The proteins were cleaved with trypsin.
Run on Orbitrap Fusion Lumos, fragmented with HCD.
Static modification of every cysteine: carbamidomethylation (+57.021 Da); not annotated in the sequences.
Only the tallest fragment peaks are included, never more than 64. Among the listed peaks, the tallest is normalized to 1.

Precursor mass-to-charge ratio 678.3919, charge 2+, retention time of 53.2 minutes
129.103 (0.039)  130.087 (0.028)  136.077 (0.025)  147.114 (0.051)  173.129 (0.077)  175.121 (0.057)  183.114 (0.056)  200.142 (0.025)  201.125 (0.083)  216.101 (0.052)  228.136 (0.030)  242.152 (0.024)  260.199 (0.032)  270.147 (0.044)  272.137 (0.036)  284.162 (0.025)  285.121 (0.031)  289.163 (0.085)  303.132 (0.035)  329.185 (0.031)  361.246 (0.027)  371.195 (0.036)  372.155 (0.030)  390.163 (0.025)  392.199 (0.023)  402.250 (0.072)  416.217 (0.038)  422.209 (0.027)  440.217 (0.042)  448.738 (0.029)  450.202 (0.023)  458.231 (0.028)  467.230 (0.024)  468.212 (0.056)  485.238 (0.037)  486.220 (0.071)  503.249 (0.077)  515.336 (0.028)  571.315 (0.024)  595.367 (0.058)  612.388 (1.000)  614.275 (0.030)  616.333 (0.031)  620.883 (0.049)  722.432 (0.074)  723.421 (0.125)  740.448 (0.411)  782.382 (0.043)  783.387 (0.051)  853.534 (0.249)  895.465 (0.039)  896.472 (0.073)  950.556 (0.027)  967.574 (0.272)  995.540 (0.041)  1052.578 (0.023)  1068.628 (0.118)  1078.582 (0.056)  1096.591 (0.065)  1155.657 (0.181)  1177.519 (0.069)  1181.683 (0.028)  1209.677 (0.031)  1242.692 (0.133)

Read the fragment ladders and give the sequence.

The 2+ precursor ion, m/z 678.3919, has neutral mass 1354.769 Da.

With water plus a proton (19.018) as the starting point, the y ladder from the C-terminus reads:
y1 175.121: +156.103 = R
y2 289.163: +114.042 = N
y3 402.250: +113.087 = L/I
y4 515.336: +113.086 = L/I
y5 612.388: +97.052 = P
y6 740.448: +128.060 = Q
y7 853.534: +113.086 = L/I
y8 967.574: +114.040 = N
y9 1068.628: +101.054 = T
y10 1155.657: +87.029 = S
y11 1242.692: +87.035 = S
Gap between the last y ion and the whole peptide (MH+): 113.08 = L/I

The b-ion series, read from the N-terminus, with a start of 1.007 (one proton):
b2 201.125: +200.118 = a mass that would fit L/I + S, or T + V
b? 503.249: +302.124 = a gap that this step does not resolve
b? 616.333: +113.084 = L/I

ISSTNLQPIINR, calculated mass 1354.757 Da, is the peptide that was matched. Note that the steps do not separate L from I.

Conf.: 0.99
Explained peaks:
173.129 a2
175.121 y1
183.114 b2-H2O
200.142 int. NL-CO
201.125 b2
216.101 int. TN
228.136 int. NL
242.152 int. LQ
270.147 b3-H2O
272.137 y2-NH3
285.121 int. STN-H2O
289.163 y2
303.132 int. STN
329.185 int. TNL
371.195 b4-H2O
390.163 int. SSTN
402.250 y3
416.217 int. STNL
485.238 b5-H2O
486.220 b5-NH3
503.249 b5
515.336 y4
595.367 y5-NH3
612.388 y5
616.333 b6
723.421 y6-NH3
740.448 y6
853.534 y7
950.556 y8-NH3
967.574 y8
1068.628 y9
1155.657 y10
1242.692 y11